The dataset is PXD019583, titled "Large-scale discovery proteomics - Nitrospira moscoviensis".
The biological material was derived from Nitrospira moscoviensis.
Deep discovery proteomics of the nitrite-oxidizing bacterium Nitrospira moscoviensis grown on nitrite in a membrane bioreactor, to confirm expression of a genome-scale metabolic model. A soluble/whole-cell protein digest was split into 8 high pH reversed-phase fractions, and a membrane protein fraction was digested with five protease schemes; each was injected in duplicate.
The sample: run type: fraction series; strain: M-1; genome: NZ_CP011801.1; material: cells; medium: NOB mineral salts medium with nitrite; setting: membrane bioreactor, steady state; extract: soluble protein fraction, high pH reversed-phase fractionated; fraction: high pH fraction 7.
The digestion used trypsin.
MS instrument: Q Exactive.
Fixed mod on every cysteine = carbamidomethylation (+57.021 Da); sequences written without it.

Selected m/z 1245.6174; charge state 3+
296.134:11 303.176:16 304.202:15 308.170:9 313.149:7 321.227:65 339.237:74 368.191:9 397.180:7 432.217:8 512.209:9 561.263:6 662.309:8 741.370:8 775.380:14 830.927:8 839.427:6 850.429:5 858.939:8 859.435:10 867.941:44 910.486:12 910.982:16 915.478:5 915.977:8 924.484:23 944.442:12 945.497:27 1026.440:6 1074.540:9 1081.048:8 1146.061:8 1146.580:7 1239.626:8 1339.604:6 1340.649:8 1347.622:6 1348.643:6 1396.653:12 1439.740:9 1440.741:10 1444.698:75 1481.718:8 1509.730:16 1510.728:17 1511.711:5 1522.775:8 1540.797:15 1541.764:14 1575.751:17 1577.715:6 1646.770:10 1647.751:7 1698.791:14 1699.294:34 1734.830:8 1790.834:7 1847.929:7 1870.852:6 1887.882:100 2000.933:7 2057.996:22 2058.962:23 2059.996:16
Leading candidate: KPIPGQNDLFETVTHGLPGSAMPSWEGILTEEQR (0.99)
Mods: none; Chemical formula: C165H256N44O53S; Calculated monoisotopic mass: 3733.8410 Da; Explained intensity: 76%; Neutral mass: 3733.830 Da
Annotation: 296.13 internal THG, 303.18 y2, 308.17 internal HGL, 313.15 internal PGSA, 321.23 b3-H2O, 339.24 b3, 397.18 internal PGQN, 432.22 y3, 512.21 internal PGQND, 561.26 y4, 662.31 y5, 775.38 y6, 830.93 b15-NH3^2, 839.43 b15^2, 850.43 b8, 858.94 b16-H2O^2, 859.44 b16-NH3^2, 867.94 b16^2, 915.48 b17-H2O^2, 915.98 b17-NH3^2, 924.48 b17^2, 944.44 y17^2, 945.50 y8, 1074.54 y9, 1146.06 b22^2, 1239.63 b11, 1439.74 b13, 1440.74 b13 isotope, 1444.70 y12, 1522.78 b14-H2O, 1540.80 b14, 1575.75 y13, 1646.77 y14, 1698.79 y31^2, 1699.29 y31^2 isotope, 1790.83 y16, 1847.93 b17, 1870.85 y17-NH3, 1887.88 y17, 2058.00 y19